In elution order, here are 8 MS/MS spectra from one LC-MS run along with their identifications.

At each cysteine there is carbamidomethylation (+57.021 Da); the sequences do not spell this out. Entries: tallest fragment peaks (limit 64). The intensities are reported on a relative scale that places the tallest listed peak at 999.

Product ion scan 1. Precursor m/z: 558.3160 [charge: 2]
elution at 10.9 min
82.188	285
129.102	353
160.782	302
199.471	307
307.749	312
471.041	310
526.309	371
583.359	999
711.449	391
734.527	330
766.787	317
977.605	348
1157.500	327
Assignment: M[+15.9949]EKKPLTPR
Posterior probability: 90%
Close rivals: none found
Explained intensity: 28%
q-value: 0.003
Taxon: Bacillus atrophaeus
Fragment matches:
| m/z | ion |
|---|---|
| 583.359 | y5 |
| 711.449 | y6 |

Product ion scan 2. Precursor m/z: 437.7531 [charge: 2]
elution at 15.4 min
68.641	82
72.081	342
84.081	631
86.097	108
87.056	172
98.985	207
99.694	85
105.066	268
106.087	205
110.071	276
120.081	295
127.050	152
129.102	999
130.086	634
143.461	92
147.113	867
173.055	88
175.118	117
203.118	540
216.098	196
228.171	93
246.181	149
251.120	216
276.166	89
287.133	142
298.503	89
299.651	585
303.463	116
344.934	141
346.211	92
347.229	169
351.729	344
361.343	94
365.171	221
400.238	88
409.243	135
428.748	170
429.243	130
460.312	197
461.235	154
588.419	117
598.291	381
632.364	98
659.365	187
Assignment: GDNKLTVK
Posterior probability: 99%
Close rivals: none found
Explained intensity: 50%
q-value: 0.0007
Taxon: Bacillus atrophaeus
Fragment matches:
| m/z | ion |
|---|---|
| 72.081 | Imm-V |
| 84.081 | Imm-K-NH3 |
| 86.097 | Imm-L/I |
| 87.056 | Imm-N |
| 129.102 | y1-H2O |
| 130.086 | y1-NH3 |
| 147.113 | y1 |
| 173.055 | b2 |
| 228.171 | y2-H2O |
| 246.181 | y2 |
| 347.229 | y3 |
| 351.729 | y6++ |
| 400.238 | y7-H2O++ |
| 409.243 | y7++ |
| 428.748 | precursor-H2O++ |
| 429.243 | precursor-NH3++ |
| 460.312 | y4 |

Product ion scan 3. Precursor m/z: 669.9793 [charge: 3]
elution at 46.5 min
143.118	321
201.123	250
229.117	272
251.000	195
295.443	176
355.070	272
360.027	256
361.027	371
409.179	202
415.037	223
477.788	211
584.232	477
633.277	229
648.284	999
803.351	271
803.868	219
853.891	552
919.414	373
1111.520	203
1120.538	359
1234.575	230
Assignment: GLMTENQNPKENSFNER
Posterior probability: 90%
Close rivals: none found
Explained intensity: 32%
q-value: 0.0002
Taxon: Bacillus atrophaeus
Fragment matches:
| m/z | ion |
|---|---|
| 143.118 | a2 |
| 803.351 | y13++ |
| 853.891 | y14++ |
| 919.414 | y15++ |
| 1120.538 | y9 |
| 1234.575 | y10 |

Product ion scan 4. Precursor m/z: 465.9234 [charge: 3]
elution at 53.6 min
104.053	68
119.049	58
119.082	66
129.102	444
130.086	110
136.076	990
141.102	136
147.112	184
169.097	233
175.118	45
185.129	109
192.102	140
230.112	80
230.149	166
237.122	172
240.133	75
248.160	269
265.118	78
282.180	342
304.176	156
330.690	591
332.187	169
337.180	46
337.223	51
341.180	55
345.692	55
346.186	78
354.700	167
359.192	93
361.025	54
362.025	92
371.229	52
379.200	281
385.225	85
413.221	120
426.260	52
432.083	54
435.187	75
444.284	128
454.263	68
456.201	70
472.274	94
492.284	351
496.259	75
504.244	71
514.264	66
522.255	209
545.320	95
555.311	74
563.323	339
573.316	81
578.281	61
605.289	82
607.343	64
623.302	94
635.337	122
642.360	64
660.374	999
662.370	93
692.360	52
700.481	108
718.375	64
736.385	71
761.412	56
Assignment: YTKEITPALMTK
Posterior probability: 99%
Close rivals: none found
Explained intensity: 71%
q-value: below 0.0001
Taxon: Bacillus atrophaeus
Fragment matches:
| m/z | ion |
|---|---|
| 104.053 | Imm-M |
| 129.102 | y1-H2O |
| 130.086 | y1-NH3 |
| 136.076 | Imm-Y |
| 141.102 | PA-CO internal |
| 147.112 | y1 |
| 169.097 | PA internal |
| 185.129 | AL internal |
| 230.149 | y2-H2O |
| 237.122 | a2 |
| 248.160 | y2 |
| 265.118 | b2 |
| 282.180 | PAL internal |
| 330.690 | y6++ |
| 341.180 | TKE-H2O internal |
| 359.192 | TKE internal |
| 371.229 | KEI internal |
| 379.200 | y3 |
| 413.221 | PALM internal |
| 472.274 | TKEI internal |
| 492.284 | y4 |
| 504.244 | b4-H2O |
| 522.255 | b4 |
| 563.323 | y5 |
| 607.343 | a5 |
| 635.337 | b5 |
| 642.360 | y6-H2O |
| 660.374 | y6 |
| 718.375 | b6-H2O |
| 736.385 | b6 |

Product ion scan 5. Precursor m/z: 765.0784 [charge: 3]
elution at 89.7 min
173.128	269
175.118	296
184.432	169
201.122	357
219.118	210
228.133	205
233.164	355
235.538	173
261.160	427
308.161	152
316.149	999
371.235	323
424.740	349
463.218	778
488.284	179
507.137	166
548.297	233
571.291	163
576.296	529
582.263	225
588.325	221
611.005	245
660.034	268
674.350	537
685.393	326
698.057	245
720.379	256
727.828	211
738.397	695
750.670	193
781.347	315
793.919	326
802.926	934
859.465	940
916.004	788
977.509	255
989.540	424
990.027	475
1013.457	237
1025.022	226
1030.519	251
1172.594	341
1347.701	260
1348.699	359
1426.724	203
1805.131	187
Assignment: SDIFLIEKGDVVEFRGQNVK
Posterior probability: 98%
Close rivals: none found
Explained intensity: 57%
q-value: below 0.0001
Taxon: Bacillus atrophaeus
Fragment matches:
| m/z | ion |
|---|---|
| 233.164 | IF-CO internal |
| 261.160 | IF internal |
| 316.149 | b3 |
| 424.740 | y7++ |
| 463.218 | b4 |
| 488.284 | y4 |
| 576.296 | b5 |
| 588.325 | y10++ |
| 674.350 | y12++ |
| 738.397 | y13++ |
| 793.919 | y14-H2O++ |
| 802.926 | y14++ |
| 859.465 | y15++ |
| 916.004 | y16++ |
| 977.509 | y8 |
| 989.540 | y17++ |
| 1347.701 | y12 |
| 1348.699 | y12 isotope |

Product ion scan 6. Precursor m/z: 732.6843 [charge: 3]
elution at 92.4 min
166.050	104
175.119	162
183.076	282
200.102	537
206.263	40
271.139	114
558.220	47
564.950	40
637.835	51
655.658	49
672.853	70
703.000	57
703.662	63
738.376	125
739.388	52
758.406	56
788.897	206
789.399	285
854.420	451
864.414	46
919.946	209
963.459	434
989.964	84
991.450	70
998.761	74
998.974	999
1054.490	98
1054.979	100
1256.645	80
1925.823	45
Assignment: AQASMMTMASLEMTNPAVRR
Posterior probability: 90%
Close rivals: none found
Explained intensity: 82%
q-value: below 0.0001
Taxon: Bacillus atrophaeus
Fragment matches:
| m/z | ion |
|---|---|
| 175.119 | y1 |
| 183.076 | b2-NH3 |
| 200.102 | b2 |
| 271.139 | b3 |
| 672.853 | y12++ |
| 738.376 | y13++ |
| 788.897 | y14++ |
| 789.399 | y14++ isotope |
| 854.420 | y15++ |
| 919.946 | y16++ |
| 963.459 | y17++ |
| 989.964 | y18-H2O++ |
| 998.974 | y18++ |
| 1054.490 | y19-NH3++ |
| 1256.645 | y11-NH3 |

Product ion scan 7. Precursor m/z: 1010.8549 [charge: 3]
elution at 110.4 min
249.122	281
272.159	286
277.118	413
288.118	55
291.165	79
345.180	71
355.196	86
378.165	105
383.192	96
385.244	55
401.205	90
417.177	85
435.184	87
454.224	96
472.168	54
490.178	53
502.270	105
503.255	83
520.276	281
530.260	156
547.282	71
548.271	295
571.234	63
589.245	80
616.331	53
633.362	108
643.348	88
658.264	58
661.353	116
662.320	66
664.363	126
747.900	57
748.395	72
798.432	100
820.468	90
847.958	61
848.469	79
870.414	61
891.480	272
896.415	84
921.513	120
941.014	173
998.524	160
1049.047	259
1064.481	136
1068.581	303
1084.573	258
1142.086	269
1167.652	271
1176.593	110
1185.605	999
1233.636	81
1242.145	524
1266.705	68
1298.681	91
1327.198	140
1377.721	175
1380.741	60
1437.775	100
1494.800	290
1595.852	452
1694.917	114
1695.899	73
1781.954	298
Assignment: FETGLISDATDVSVTGGNVVFTRPIYSGK
Posterior probability: 99%
Close rivals: none found
Explained intensity: 86%
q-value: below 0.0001
Taxon: Bacillus atrophaeus
Fragment matches:
| m/z | ion |
|---|---|
| 249.122 | a2 |
| 272.159 | TGL internal |
| 277.118 | b2 |
| 288.118 | ETG internal |
| 291.165 | y3 |
| 378.165 | b3 |
| 385.244 | TGLI internal |
| 401.205 | ETGL internal |
| 417.177 | b4-H2O |
| 435.184 | b4 |
| 454.224 | y4 |
| 520.276 | a5 |
| 530.260 | b5-H2O |
| 548.271 | b5 |
| 633.362 | a6 |
| 643.348 | b6-H2O |
| 661.353 | b6 |
| 664.363 | y6 |
| 747.900 | y14++ |
| 748.395 | b7 |
| 798.432 | y15++ |
| 820.468 | y7 |
| 847.958 | y16++ |
| 891.480 | y17++ |
| 921.513 | y8 |
| 941.014 | y18++ |
| 998.524 | y19++ |
| 1049.047 | y20++ |
| 1068.581 | y9 |
| 1084.573 | y21++ |
| 1142.086 | y22++ |
| 1167.652 | y10 |
| 1176.593 | y23-H2O++ |
| 1185.605 | y23++ |
| 1233.636 | y24-NH3++ |
| 1242.145 | y24++ |
| 1266.705 | y11 |
| 1298.681 | y25++ |
| 1327.198 | y26++ |
| 1377.721 | y27++ |
| 1380.741 | y12 |
| 1437.775 | y13 |
| 1494.800 | y14 |
| 1595.852 | y15 |
| 1694.917 | y16 |
| 1781.954 | y17 |

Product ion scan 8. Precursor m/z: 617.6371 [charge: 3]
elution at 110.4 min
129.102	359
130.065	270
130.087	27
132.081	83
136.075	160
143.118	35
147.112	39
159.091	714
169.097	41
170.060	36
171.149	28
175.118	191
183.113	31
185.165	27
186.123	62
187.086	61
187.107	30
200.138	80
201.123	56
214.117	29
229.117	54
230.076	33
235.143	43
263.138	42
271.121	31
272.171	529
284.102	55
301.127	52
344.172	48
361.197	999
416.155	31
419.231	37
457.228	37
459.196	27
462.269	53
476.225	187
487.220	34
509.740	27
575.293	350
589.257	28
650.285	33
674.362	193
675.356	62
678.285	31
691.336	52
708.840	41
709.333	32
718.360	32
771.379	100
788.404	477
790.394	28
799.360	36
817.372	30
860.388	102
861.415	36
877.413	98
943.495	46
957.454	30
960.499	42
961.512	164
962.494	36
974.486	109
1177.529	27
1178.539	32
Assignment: AKYVDNWWNVVDWR
Posterior probability: 99%
Close rivals: none found
Explained intensity: 63%
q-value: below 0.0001
Taxon: Bacillus atrophaeus
Fragment matches:
| m/z | ion |
|---|---|
| 136.075 | Imm-Y |
| 159.091 | Imm-W |
| 175.118 | y1 |
| 183.113 | b2-NH3 |
| 186.123 | NV-CO internal |
| 200.138 | b2 |
| 214.117 | NV internal |
| 230.076 | DN internal |
| 235.143 | YV-CO internal |
| 263.138 | YV internal |
| 301.127 | NW internal |
| 344.172 | y2-NH3 |
| 361.197 | y2 |
| 416.155 | DNW internal |
| 459.196 | y3-NH3 |
| 462.269 | b4 |
| 476.225 | y3 |
| 575.293 | y4 |
| 674.362 | y5 |
| 691.336 | b6 |
| 771.379 | y6-NH3 |
| 788.404 | y6 |
| 817.372 | y12-H2O++ |
| 860.388 | b7-NH3 |
| 877.413 | b7 |
| 957.454 | y7-NH3 |
| 974.486 | y7 |
| 1177.529 | b9 |
| 1178.539 | b9 isotope |

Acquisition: Organism(s): Bacillus atrophaeus ATCC 9372. Spore proteins briefly migrated on SDS-PAGE, excised as a single band, trypsin digested, and analysed by LC-MS/MS on a Q Exactive HF. Experimental condition: strain: ATCC 9372; material: spores; extract: SDS-PAGE single band, trypsin digest. Proteins were digested with trypsin. Source instrument: Q Exactive HF.